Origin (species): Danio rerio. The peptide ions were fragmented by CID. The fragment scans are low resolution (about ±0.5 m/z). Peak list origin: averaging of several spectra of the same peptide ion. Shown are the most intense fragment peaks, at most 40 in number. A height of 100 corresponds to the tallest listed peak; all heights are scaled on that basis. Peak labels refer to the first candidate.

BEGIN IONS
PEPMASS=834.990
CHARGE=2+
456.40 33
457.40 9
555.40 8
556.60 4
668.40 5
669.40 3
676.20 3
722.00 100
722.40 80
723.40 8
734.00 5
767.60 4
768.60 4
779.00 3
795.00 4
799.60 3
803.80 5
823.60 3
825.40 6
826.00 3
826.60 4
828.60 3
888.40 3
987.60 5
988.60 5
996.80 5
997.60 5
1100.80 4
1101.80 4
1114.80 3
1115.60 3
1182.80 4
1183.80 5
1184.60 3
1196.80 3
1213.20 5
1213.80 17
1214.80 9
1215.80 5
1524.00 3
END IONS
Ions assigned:
y(4) 456.40
y(4) isotope 457.40
y(5) 555.40
y(5) isotope 556.60
y(6) 668.40
y(12)++ 722.00
y(7) 767.60
p-H2O++ 826.00
y(9) 996.80
b(9) 1114.80
y(10) 1182.80
b(10)-NH3 1196.80
b(10) 1213.80
b(10) isotope 1214.80
Best match: LLPYWNDVIVPVIK (confidence 0.99)
Modifications: none
Chemical formula: C83H129N17O19
Monoisotopic mass: 1667.9651 Da
Matched intensity: 53%
Cleavages seen: 7 of 13